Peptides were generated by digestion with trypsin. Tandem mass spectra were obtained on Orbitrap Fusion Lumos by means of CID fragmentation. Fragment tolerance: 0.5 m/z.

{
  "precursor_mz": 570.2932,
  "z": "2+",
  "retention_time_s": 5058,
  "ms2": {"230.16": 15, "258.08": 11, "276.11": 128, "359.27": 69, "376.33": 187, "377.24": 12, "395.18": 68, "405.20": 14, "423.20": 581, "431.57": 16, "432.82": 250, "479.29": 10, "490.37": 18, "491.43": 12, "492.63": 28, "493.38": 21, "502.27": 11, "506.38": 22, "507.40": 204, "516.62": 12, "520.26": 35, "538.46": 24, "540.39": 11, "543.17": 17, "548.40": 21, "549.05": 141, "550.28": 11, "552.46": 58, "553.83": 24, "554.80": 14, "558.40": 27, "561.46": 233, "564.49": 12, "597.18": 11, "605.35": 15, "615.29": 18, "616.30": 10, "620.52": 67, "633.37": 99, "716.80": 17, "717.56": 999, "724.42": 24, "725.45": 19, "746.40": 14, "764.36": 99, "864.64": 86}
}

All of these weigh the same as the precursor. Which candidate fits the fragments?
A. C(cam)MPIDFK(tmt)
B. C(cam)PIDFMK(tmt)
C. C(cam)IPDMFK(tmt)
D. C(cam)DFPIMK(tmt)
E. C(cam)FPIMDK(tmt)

Candidate D: C(cam)DFPIMK(tmt). Count of matched b and y ions: 4 for A, 6 for B, 3 for C, 13 for D and 5 for E.

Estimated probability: 0.99
Annotation:
y4	717.56
b3	423.20
y5 2+	432.82
precursor-H2O 2+	561.46
y2	507.40
y1	376.33
b2	276.11
b6	764.36
b5	633.37
y5	864.64
a3	395.18
y3	620.52
b4	520.26
y1 isotope	377.24